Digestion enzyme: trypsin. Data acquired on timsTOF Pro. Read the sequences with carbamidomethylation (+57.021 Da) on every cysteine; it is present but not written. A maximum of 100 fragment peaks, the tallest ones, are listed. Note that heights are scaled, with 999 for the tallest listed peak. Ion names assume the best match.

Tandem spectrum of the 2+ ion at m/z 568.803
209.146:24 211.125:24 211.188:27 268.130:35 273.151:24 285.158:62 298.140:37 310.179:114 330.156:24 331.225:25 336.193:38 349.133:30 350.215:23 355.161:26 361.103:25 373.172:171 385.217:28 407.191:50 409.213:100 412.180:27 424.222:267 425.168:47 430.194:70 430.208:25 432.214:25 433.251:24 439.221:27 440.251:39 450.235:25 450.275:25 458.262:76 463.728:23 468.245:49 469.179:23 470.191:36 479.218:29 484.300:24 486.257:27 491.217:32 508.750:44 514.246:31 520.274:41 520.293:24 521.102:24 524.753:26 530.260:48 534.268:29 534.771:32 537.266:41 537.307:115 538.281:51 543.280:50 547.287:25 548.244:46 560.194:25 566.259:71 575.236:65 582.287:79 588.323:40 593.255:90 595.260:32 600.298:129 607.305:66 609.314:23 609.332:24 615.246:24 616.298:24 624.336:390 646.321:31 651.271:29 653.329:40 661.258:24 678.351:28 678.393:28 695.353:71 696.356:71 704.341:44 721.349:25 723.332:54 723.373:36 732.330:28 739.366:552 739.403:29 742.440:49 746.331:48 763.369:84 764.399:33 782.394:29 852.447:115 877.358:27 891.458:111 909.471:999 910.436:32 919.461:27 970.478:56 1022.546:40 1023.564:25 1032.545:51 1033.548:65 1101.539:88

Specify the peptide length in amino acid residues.
Number of residues: 10.

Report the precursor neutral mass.
The m/z less the proton mass (1.00728), all multiplied by 2, is 1135.591 Da.

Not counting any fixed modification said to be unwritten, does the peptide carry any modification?
No.

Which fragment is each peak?
y2 (310.18), y3 (424.22), y4 (537.31), y5 (624.34), y6 (739.37), y7 (852.45), y8 (909.47), y9 (1022.55), b3 (285.16), b6 (600.30), y3-NH3 (407.19), y4-NH3 (520.27), y5-NH3 (607.31), y6-H2O (721.35), y8-H2O (891.46), b3-NH3 (268.13), b6-H2O (582.29), b7-NH3 (696.36), int GIDS (373.17), int DSLN (430.19)

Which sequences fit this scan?
* NLGIDSLNYK (confident, 99%)

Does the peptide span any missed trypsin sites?
There are none.

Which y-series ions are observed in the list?
y2, y3, y4, y5, y6, y7, y8 and y9.